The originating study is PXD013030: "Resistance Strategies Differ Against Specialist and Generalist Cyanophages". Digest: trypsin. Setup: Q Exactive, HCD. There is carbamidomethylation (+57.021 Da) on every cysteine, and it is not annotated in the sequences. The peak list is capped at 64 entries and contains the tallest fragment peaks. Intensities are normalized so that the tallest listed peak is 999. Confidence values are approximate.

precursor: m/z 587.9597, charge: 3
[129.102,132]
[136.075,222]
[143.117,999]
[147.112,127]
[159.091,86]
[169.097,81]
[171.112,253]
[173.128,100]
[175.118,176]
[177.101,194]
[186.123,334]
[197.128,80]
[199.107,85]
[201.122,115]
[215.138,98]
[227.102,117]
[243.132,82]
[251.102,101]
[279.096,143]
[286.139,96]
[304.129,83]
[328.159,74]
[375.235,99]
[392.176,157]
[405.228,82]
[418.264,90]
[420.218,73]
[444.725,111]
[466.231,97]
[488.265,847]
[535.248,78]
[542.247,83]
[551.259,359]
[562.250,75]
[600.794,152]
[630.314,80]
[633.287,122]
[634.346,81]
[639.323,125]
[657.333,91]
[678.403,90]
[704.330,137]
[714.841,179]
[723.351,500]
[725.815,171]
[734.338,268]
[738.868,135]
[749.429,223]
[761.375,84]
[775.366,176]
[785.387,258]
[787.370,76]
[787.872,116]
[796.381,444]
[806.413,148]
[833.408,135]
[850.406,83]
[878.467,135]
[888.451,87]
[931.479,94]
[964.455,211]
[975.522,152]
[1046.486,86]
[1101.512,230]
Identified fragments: 785.387 [b16-18^2+], 175.118 [y1], 775.366 [y8], 704.330 [y7], 633.287 [y6], 444.725 [b8^2+], 888.451 [b8], 562.250 [y5]
Candidate sequences:
1) M(ox)KTPLTEAVAAADSQGR 35%